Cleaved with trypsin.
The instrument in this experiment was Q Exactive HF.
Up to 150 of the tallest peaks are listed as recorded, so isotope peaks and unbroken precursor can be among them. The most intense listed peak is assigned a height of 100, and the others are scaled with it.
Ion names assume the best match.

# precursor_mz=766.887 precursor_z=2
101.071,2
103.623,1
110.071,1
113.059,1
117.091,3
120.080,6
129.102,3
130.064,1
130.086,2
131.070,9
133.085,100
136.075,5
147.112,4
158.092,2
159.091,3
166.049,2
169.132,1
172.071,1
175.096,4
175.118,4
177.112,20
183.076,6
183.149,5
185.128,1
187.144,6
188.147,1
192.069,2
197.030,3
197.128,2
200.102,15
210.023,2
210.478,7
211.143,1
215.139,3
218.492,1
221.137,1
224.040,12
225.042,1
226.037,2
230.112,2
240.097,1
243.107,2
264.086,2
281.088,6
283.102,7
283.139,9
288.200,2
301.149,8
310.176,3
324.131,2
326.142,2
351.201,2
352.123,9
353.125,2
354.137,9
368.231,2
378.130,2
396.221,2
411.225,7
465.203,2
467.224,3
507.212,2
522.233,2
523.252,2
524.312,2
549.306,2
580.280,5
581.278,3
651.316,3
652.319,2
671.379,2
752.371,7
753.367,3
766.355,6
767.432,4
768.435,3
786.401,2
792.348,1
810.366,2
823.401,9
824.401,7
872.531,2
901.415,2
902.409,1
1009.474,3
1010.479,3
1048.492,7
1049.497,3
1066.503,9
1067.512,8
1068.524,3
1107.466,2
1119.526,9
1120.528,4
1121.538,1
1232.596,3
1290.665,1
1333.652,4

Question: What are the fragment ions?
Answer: 200.102: b2 | 283.139: b3-H2O | 1119.526: y9 | 301.149: b3 | 1048.492: y8 | 411.225: y3 | 183.076: b2-NH3 | 120.080: Imm-F | 136.075: Imm-Y | 1120.528: y9 isotope | 147.112: y1 | 1333.652: y11 | 1232.596: y10 | 1009.474: b9 | 310.176: y2 | 129.102: y1-H2O | 1010.479: b9 isotope | 1049.497: y8 isotope | 901.415: y7 | 671.379: y5 | 130.086: y1-NH3 | 786.401: y6 | 396.221: b4-H2O | 378.130: internal FDD | 524.312: y4 | 101.071: Imm-Q | 1121.538: y9 2nd isotope

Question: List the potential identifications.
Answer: AQTIAFDDFITYK
Match probability: 99%
Could also be: -

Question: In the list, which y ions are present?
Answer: y1, y2, y3, y4, y5, y6, y7, y8, y9, y10 and y11.

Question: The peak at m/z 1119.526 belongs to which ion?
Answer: The peak at m/z 1119.526 is assigned to y9, which represents the last 9 residues (AFDDFITYK), charge 1+.

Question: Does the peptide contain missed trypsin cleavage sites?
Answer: No.

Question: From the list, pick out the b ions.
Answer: b2, b3 and b9.